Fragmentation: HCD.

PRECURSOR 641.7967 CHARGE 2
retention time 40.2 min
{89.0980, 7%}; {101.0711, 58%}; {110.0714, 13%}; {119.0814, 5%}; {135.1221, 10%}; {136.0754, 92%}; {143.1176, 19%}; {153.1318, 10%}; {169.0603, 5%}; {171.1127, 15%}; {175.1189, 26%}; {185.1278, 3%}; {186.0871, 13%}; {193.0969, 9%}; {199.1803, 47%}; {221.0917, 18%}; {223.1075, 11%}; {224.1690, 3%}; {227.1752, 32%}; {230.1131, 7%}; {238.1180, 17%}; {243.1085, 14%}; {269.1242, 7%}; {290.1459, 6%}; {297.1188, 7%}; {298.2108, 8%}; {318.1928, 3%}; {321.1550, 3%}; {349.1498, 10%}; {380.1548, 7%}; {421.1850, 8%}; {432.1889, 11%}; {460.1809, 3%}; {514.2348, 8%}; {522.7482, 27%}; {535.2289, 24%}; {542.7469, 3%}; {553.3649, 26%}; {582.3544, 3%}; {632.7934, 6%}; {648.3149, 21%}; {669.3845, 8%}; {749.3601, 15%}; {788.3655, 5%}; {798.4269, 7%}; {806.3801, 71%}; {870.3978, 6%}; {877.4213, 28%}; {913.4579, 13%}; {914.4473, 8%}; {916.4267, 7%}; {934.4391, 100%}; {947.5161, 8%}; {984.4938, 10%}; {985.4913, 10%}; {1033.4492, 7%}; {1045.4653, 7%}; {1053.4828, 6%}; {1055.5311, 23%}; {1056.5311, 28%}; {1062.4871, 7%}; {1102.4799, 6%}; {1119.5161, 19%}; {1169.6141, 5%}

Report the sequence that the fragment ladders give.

Precursor (2+) at m/z 641.7967: neutral mass 1281.579 Da.

Starting from water plus a proton (19.018), the y series reads from the C-terminus:
y1 175.1189: +156.1011 = R
y2 290.1459: +115.0270 = D
y3 421.1850: +131.0391 = M
y4 535.2289: +114.0439 = N
y5 648.3149: +113.0860 = L/I
y6 749.3601: +101.0452 = T
y7 806.3801: +57.0200 = G
y8 877.4213: +71.0412 = A
y9 934.4391: +57.0178 = G
y10 1062.4871: +128.0480 = Q
y11 1119.5161: +57.0290 = G
Gap from the last y ion to MH+: 163.07 = Y

b series, N-terminal residue first, counted from a proton (1.007):
b2 221.0917: +220.0844 = a gap (could be G + Y, in either order)
b3 349.1498: +128.0581 = Q

YGQGAGTLNMDR matches; calculated mass 1281.577 Da. The masses do not tell L from I, so that choice is not read from the ladders.

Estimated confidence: firm, 99%
Marked peaks: y9 = 934.4391 | Imm-Y = 136.0754 | y7 = 806.3801 | Imm-Q = 101.0711 | y8 = 877.4213 | y10-H2O^2 = 522.7482 | y1 = 175.1189 | y4 = 535.2289 | y5 = 648.3149 | y11 = 1119.5161 | b2 = 221.0917 | y6 = 749.3601 | int GQG = 243.1085 | int GQ = 186.0871 | b3 = 349.1498 | a2 = 193.0969 | y3 = 421.1850 | y10-NH3 = 1045.4653 | int AGT = 230.1131 | y9-H2O = 916.4267 | y10 = 1062.4871 | prec-H2O^2 = 632.7934 | y2 = 290.1459 | y7-H2O = 788.3655 | b5-NH3 = 460.1809 | a3 = 321.1550